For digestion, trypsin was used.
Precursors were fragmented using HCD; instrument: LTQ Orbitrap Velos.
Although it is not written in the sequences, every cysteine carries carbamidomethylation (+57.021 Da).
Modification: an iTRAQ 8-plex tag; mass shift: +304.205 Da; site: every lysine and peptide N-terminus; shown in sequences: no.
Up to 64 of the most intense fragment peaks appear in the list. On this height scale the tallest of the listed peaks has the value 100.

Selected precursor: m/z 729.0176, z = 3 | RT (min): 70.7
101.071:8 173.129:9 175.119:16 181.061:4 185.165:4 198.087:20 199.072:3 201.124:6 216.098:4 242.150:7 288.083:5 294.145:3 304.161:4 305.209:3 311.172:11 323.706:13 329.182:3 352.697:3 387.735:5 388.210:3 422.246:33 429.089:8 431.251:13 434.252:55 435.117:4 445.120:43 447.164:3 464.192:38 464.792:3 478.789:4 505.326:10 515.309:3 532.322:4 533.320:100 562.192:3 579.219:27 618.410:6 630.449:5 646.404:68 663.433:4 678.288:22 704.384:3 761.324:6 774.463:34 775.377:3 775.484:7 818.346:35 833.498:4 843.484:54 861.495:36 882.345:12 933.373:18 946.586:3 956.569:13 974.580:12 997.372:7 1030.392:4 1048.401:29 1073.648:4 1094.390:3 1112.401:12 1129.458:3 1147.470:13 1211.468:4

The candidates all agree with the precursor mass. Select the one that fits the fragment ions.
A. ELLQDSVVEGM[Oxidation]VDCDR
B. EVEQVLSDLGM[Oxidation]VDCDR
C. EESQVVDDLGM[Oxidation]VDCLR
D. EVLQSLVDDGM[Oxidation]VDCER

EVLQSLVDDGM[Oxidation]VDCER, labeled D. Matched b and y ions stand at 3 for A, 3 for B, 2 for C and 16 for D.

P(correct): 99%
Labelled peaks:
101.071  Q immonium
173.129  internal-SL-CO
175.119  y1
198.087  internal-QS-H2O
201.124  internal-SL
216.098  internal-QS
242.150  internal-LQ
288.083  internal-DDG
304.161  y2
305.209  intact tag
311.172  internal-LQS-H2O
329.182  internal-LQS
434.252  b1
435.117  internal-DDGM[Oxidation]
447.164  y3-NH3
464.192  y3
505.326  a2
515.309  b2-H2O
533.320  b2
562.192  y4-NH3
579.219  y4
618.410  a3
646.404  b3
678.288  y5
761.324  y13-H2O++
774.463  b4
818.346  y14-NH3++
833.498  a5
843.484  b5-H2O
861.495  b5
882.345  y7
933.373  y8-CH4SO
946.586  a6
956.569  b6-H2O
974.580  b6
997.372  y8
1048.401  y9-CH4SO
1073.648  b7
1094.390  y9-H2O
1112.401  y9
1147.470  y10-CH4SO
1211.468  y10